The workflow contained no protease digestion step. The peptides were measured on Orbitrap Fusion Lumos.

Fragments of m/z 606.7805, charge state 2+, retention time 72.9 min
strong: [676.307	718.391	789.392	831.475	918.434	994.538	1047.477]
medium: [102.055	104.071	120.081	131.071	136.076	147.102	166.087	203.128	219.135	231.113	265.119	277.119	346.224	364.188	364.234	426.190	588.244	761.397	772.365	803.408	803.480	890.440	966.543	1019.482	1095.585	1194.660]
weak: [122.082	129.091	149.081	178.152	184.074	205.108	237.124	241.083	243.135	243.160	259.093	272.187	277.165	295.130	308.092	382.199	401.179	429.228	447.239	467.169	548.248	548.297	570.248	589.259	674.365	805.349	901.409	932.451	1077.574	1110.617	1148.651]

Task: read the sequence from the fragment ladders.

The neutral mass is 1211.546 Da for the 2+ precursor at m/z 606.7805.

b ions in order from the N-terminus, measured from a proton (1.007):
b? 401.179: +400.172 = unidentified residues
b? 548.248: +147.069 = F
b? 676.307: +128.059 = Q
b? 789.392: +113.085 = L/I
b? 918.434: +129.042 = E
b? 1047.477: +129.043 = E
MH+ minus water minus the last b ion: 147.07 = F

These singly charged ions give only part of the sequence: {400.172}FQLEEF. L is written for L/I.

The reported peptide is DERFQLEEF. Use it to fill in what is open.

The gap of 400.172 is DER, calculated 400.171.
The peptide's calculated mass is 1211.546 Da.

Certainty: high, 99%
Labelled peaks: b7 = 918.434 | b8 = 1047.477 | b6 = 789.392 | b5 = 676.307 | y2-18 = 277.119 | y1 = 166.087 | a6 = 761.397 | imm F = 120.081 | a7 = 890.440 | a8 = 1019.482 | imm E = 102.055 | b6-17 = 772.365 | y2 = 295.130 | b4 = 548.248 | b7-17 = 901.409 | b3 = 401.179